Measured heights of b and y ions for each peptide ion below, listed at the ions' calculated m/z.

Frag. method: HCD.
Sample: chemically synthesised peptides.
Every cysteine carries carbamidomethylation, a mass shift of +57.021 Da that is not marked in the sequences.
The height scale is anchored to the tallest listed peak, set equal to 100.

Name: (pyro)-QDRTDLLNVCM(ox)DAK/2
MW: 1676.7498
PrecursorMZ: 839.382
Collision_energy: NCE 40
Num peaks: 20
147.11 42 y1
218.15 66 y2
227.07 2 b2
333.18 18 y3
383.17 11 b3
413.21 4 b7++
470.23 3 b8++
480.21 6 y4
484.22 5 b4
519.76 4 b9++
599.24 100 b5
640.24 5 y5
712.33 59 b6
739.31 1 y6
825.41 43 b7
853.35 1 y7
939.45 97 b8
1038.52 21 b9
1198.55 9 b10
1460.61 2 b12

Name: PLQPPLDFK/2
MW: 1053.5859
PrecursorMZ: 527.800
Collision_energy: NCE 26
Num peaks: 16
147.11 2 y1
211.14 27 b2
294.18 24 y2
310.18 2 y5++
339.20 50 b3
358.70 1 y6++
409.21 2 y3
422.73 2 y7++
436.26 2 b4
522.29 1 y4
619.34 8 y5
716.40 100 y6
761.42 11 b7
844.46 15 y7
908.49 1 b8
957.54 7 y8

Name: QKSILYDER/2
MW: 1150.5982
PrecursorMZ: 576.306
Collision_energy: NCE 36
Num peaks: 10
175.12 29 y1
257.16 8 b2
304.16 100 y2
344.19 3 b3
419.19 5 y3
582.25 14 y4
695.34 26 y5
808.42 19 y6
848.45 5 b7
895.45 95 y7

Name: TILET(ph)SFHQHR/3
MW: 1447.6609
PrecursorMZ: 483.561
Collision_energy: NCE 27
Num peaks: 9
175.12 22 y1
215.14 40 b2
312.18 10 y2
406.20 5 y6++
440.24 13 y3
577.30 14 y4
617.77 100 y9++
724.36 10 y5
811.40 9 y6

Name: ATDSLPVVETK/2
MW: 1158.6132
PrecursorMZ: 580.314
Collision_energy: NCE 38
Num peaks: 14
147.11 8 y1
173.09 39 b2
248.16 34 y2
288.12 7 b3
336.70 8 y6++
375.15 17 b4
377.20 25 y3
476.27 40 y4
488.24 2 b5
575.34 7 y5
672.39 100 y6
785.48 7 y7
872.51 8 y8
987.54 10 y9

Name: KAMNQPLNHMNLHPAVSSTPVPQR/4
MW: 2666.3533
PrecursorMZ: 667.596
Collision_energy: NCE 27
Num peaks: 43
175.12 4 y1
200.62 4 y3++
298.68 24 y5++
335.67 2 b6++
349.20 6 y6++
400.23 35 y3
499.30 6 y4
510.59 8 b13+++
517.76 4 b9++
542.94 4 b14+++
566.62 47 b15+++
569.81 27 y11++
573.28 6 b5
590.97 8 y16+++
596.35 100 y5
599.64 39 b16+++
628.65 20 b17+++
628.99 16 y17+++
640.31 6 b11++
670.33 2 b6
691.34 8 b19+++
696.85 10 b12++
697.40 14 y6
765.38 41 b13++
779.73 2 y21+++
783.42 2 b7
784.43 18 y7
817.43 8 y15++
823.41 4 y22+++
847.09 12 y23+++
849.42 6 b15++
871.46 37 y8
885.96 6 y16++
897.46 4 b8
898.96 6 b16++
942.47 4 b17++
942.98 6 y17++
970.53 22 y9
985.99 2 b18++
1036.51 8 b19++
1041.57 2 y10
1048.05 4 y19++
1138.62 8 y11